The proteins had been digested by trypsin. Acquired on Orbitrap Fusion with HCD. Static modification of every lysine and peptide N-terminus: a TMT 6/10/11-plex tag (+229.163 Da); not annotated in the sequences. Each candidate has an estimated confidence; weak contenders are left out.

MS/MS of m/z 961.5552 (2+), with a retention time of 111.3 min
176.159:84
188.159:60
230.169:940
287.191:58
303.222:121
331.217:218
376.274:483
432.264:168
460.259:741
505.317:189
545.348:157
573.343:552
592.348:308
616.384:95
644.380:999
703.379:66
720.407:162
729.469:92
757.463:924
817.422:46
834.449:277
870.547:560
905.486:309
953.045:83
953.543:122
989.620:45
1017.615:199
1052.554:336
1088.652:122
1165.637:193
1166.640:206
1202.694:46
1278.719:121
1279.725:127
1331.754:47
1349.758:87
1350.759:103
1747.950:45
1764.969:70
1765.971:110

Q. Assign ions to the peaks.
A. 230.169 -> cleaved tag | 303.222 -> a(1) | 331.217 -> b(1) | 376.274 -> y(1) | 432.264 -> a(2) | 460.259 -> b(2) | 505.317 -> y(2) | 545.348 -> a(3) | 573.343 -> b(3) | 592.348 -> y(3) | 616.384 -> a(4) | 644.380 -> b(4) | 703.379 -> y(4)-NH3 | 720.407 -> y(4) | 729.469 -> a(5) | 757.463 -> b(5) | 817.422 -> y(5)-NH3 | 834.449 -> y(5) | 870.547 -> b(6) | 905.486 -> y(6) | 953.045 -> p-NH3^2 | 953.543 -> p-NH3^2 13C | 989.620 -> a(7) | 1017.615 -> b(7) | 1052.554 -> y(7) | 1088.652 -> b(8) | 1165.637 -> y(8) | 1166.640 -> y(8) 13C | 1202.694 -> b(9) | 1278.719 -> y(9) | 1279.725 -> y(9) 13C | 1331.754 -> y(10)-H2O | 1349.758 -> y(10) | 1350.759 -> y(10) 13C

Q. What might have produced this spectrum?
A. TELALLFANQSEK
Est. probability: 99%

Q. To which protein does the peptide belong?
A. NADH-cytochrome b5 reductase (Dmel\CG5946, X2JGK6), residues 217 to 229; number of other genes with the same peptide: 1.

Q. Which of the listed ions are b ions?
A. b1, b2, b3, b4, b5, b6, b7, b8 and b9.